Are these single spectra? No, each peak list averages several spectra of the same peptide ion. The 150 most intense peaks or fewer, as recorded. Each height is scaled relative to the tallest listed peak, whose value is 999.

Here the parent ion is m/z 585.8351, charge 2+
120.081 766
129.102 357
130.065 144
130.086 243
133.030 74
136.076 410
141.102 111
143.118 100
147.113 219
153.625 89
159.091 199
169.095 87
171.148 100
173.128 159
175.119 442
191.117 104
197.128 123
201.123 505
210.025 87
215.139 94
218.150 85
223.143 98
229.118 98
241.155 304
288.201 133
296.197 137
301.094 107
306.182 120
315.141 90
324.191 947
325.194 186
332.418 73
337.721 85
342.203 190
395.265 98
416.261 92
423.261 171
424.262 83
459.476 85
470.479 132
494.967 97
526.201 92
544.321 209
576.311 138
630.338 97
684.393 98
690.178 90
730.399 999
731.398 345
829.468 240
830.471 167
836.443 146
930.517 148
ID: (fo)-VLTVWQQLR (prob. 0.99)
Elemental formula: C54H87N15O14 | Monoisotopic mass: 1169.6557 Da | Explained intensity: 56% | Bonds covered: 7 of 8 | Protein: Alanine racemase, catabolic (dadX, P29012) | Position in protein: 138-146 | Protein's organism: Escherichia coli | Order not shown by the fragments: V1-L2
Fragment annotation:
730.399 y5
324.191 b3-H2O
201.123 int(TV)
175.119 y1
731.398 y5 M+1
241.155 b2
829.468 y6
544.321 y4
159.091 imm W
342.203 b3
325.194 b3-H2O M+1
423.261 b4-H2O
830.471 y6 M+1
173.128 int(TV-CO)
930.517 y7
288.201 y2
197.128 int(LT-H2O)
223.143 b2-H2O
215.139 int(LT)
416.261 y3
315.141 int(WQ)
424.262 b4-H2O M+1

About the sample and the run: The sample material stems from Escherichia coli. Fragmentation = HCD.